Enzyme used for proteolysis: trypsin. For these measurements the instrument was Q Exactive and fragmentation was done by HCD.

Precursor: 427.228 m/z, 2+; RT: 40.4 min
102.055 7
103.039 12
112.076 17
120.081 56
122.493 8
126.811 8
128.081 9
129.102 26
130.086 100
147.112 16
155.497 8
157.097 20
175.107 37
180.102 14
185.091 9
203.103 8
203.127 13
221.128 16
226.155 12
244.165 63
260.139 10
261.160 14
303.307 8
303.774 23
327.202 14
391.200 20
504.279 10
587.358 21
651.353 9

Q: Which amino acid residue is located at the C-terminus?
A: Lysine, symbol K.

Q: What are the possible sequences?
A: TTFIM(+15.99)PK
Conf.: high

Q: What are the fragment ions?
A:
y1: 147.11
y2: 244.17
y3: 391.20
y4: 504.28
y5: 651.35
b2: 203.10
y1-H2O: 129.10
y1-NH3: 130.09
y2-H2O: 226.16
y3-CH4SO: 327.20
y5-CH4SO: 587.36
b2-H2O: 185.09
a2: 175.11
internal FI: 261.16
F immonium: 120.08

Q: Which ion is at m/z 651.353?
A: At m/z 651.353 the ion is y5, which denotes the last 5 residues (FIMPK), charge 1+.